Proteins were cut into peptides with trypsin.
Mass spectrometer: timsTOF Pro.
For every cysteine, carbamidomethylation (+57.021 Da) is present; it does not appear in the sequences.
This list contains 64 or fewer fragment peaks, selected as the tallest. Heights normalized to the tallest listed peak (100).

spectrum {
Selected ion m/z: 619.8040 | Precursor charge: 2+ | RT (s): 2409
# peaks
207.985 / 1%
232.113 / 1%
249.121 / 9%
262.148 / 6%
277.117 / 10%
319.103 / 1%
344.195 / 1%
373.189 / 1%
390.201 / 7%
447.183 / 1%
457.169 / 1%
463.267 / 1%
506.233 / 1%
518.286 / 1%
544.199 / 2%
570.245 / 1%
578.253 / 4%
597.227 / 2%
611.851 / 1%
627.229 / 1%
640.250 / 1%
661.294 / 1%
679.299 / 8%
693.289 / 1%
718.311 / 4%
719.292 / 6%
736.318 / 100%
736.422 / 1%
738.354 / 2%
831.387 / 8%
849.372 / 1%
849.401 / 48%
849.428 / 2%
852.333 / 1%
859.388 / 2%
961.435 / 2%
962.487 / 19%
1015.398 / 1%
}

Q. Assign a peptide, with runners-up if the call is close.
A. EFLIGTNSDSR
Certainty: high

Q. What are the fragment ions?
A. 262.148 is y2, 578.253 is y5, 679.299 is y6, 736.318 is y7, 849.401 is y8, 962.487 is y9, 277.117 is b2, 390.201 is b3, 447.183 is y4-NH3, 661.294 is y6-H2O, 718.311 is y7-H2O, 719.292 is y7-NH3, 831.387 is y8-H2O, 249.121 is a2